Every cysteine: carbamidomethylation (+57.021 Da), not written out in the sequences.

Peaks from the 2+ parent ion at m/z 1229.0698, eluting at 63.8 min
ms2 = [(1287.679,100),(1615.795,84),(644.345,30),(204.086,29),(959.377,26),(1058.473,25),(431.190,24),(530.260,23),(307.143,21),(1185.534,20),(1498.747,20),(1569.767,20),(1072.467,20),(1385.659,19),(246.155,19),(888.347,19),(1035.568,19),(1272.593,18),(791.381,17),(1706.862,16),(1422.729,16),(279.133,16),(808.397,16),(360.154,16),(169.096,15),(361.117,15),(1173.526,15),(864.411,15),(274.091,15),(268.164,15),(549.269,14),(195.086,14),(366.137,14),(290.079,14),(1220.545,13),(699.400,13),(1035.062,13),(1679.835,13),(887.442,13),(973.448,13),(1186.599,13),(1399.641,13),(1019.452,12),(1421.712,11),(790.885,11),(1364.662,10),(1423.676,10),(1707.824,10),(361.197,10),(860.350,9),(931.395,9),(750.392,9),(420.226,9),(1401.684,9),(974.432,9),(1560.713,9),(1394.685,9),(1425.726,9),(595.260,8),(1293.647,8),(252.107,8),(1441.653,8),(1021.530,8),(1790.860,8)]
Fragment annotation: y2 at 307.143, y3 at 420.226, y4 at 549.269, y7 at 864.411, y9 at 1058.473, y10 at 1173.526, y11 at 1272.593, y12 at 1385.659, y13 at 1498.747, y14 at 1569.767, y15 at 1706.862, b2 at 290.079, b3 at 361.117, b7 at 888.347, b8 at 959.377, b9 at 1072.467, b10 at 1185.534, b12 at 1399.641, b18++ at 1019.452, a7 at 860.350, p-NH3++ at 1220.545
Peptide matches:
  CEAFGWHAIIVDGHSVEELCK, probability 99%
Monoisotopic mass: 2456.1253 Da
Protein's organism: Homo sapiens
Neutral mass: 2456.125 Da

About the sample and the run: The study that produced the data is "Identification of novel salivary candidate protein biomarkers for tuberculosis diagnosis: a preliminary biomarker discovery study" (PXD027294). The sample derives from Homo sapiens. Sample details: material: saliva. The peptides result from digestion with trypsin. MS2 spectra: HCD, acquired on Q Exactive.